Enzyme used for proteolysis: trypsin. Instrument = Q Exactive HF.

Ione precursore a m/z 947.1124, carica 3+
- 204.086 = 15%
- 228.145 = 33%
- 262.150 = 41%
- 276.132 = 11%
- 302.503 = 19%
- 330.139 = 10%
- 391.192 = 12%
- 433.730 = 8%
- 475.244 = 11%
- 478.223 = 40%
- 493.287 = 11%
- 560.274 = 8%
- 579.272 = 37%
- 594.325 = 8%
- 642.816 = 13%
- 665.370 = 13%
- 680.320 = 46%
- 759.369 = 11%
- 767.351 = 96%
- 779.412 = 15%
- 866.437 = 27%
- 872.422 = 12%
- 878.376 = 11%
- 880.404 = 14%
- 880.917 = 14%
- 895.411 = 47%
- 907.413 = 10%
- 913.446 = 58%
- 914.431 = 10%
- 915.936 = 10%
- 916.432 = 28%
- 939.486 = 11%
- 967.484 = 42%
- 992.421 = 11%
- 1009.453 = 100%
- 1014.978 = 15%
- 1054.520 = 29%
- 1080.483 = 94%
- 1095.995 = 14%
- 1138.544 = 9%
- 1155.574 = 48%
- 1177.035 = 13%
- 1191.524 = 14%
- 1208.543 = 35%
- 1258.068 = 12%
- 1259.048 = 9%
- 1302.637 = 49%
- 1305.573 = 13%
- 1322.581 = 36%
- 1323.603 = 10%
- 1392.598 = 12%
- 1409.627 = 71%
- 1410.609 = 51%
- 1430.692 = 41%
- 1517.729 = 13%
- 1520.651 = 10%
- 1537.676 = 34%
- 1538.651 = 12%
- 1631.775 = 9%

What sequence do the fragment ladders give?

The precursor has m/z 947.1124 and charge 3+, which gives a neutral mass of 2838.315 Da.

With water plus a proton (19.018) as the starting point, the y ladder from the C-terminus reads:
y2 262.150: +243.132 = perhaps D + K, or R + S (order unknown)
y3 391.192: +129.042 = E
y4 478.223: +87.031 = S
y5 579.272: +101.049 = T
y6 680.320: +101.048 = T
y7 767.351: +87.031 = S
y8 895.411: +128.060 = Q
y9 1009.453: +114.042 = N
y10 1080.483: +71.030 = A
y11 1208.543: +128.060 = Q
y12 1322.581: +114.038 = N
y13 1409.627: +87.046 = S
y14 1537.676: +128.049 = Q
From the final y ion to the whole peptide (MH+): 1301.65 = residues not identified by this step

Beginning at a proton (1.007), read the b ions from the N-terminus:
b2 228.145: +227.138 = perhaps A + R, or L/I + N, or Q + V (order unknown)
b? 493.287: +265.142 = perhaps H + K (order unknown)
b? 594.325: +101.038 = T
b? 665.370: +71.045 = A
b? 779.412: +114.042 = N
b? 866.437: +87.025 = S
b? 967.484: +101.047 = T
b? 1054.520: +87.036 = S
b? 1155.574: +101.054 = T
b? 1302.637: +147.063 = F
b? 1430.692: +128.055 = Q
b? 1517.729: +87.037 = S
b? 1631.775: +114.046 = N

These singly charged ions give only part of the sequence: {227.138}{265.142}TANSTSTFQSNQANQSTTSE{243.132}.

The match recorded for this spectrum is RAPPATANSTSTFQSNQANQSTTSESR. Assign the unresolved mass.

227.138 = RA (calculated 227.138)
265.142 = PPA (calculated 265.143)
243.132 = SR (calculated 243.133)
Whole peptide: calculated 2838.313 Da, measured 2838.315.

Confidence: firm
Fragment assignments:
  262.150 y2
  391.192 y3
  478.223 y4
  579.272 y5
  680.320 y6
  767.351 y7
  895.411 y8
  1009.453 y9
  1080.483 y10
  1208.543 y11
  1322.581 y12
  1409.627 y13
  1537.676 y14
  1258.068 y24(2+)
  228.145 b2
  493.287 b5
  594.325 b6
  665.370 b7
  779.412 b8
  866.437 b9
  433.730 b9(2+)
  967.484 b10
  1054.520 b11
  1155.574 b12
  1302.637 b13
  1430.692 b14
  1517.729 b15
  759.369 b15(2+)
  1631.775 b16
  880.404 b17(2+)
  915.936 b18(2+)
  878.376 y8-NH3
  992.421 y9-NH3
  1191.524 y11-NH3
  1305.573 y12-NH3
  1392.598 y13-NH3
  1520.651 y14-NH3
  475.244 b10-H2O(2+)
  1138.544 b12-NH3
  642.816 b13-H2O(2+)
  907.413 b18-NH3(2+)
  276.132 internal FQ
  330.139 internal QSN